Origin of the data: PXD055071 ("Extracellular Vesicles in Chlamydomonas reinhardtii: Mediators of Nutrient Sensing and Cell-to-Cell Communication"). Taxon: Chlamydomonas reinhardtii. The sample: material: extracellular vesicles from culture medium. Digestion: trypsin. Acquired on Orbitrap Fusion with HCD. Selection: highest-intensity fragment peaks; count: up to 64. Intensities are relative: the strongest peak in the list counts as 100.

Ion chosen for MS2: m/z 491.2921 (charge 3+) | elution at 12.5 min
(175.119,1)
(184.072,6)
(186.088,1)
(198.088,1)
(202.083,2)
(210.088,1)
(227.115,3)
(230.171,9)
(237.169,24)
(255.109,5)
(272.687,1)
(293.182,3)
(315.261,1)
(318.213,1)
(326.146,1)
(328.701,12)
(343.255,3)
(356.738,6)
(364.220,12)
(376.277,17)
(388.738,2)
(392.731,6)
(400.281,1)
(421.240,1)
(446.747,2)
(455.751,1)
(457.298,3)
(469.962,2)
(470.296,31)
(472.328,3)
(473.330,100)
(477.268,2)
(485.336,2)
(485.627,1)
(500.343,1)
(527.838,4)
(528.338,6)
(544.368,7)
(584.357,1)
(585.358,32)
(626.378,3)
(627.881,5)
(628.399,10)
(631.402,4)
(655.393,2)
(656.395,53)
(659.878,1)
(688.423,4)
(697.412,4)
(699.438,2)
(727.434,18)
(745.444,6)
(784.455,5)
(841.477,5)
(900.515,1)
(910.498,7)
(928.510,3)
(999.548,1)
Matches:
1) [+229.1629]-IGGAGAAGGSAPK[+229.1629] [almost certain, 99%]
Modifications: a TMT 6/10/11-plex tag on the N-terminus and a TMT 6/10/11-plex tag on K13; Chemical formula: C58[13C]8H112N16[15N]2O19; Precursor error: -1.1 ppm; Intensity explained: 76%; Backbone bonds with an ion: 12 of 12; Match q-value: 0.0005; Species: Chlamydomonas reinhardtii; Residues the ladder does not order: none
Assigned peaks: 184.072 is GGS-H2O internal; 186.088 is GGA internal; 202.083 is GGS internal; 230.171 is intact tag; 237.169 is y_2++; 272.687 is y_3++; 315.261 is a_1+; 343.255 is b_1+; 364.220 is y_6-H2O++; 376.277 is y_1+; 400.281 is b_2+; 457.298 is b_3+; 473.330 is y_2+; 500.343 is a_4+; 528.338 is b_4+; 544.368 is y_3+; 585.358 is b_5+; 628.399 is a_6+; 631.402 is y_4+; 656.395 is b_6+; 688.423 is y_5+; 699.438 is a_7+; 727.434 is b_7+; 745.444 is y_6+; 784.455 is b_8+; 841.477 is b_9+; 900.515 is a_10+; 910.498 is b_10-H2O+; 928.510 is b_10+; 999.548 is b_11+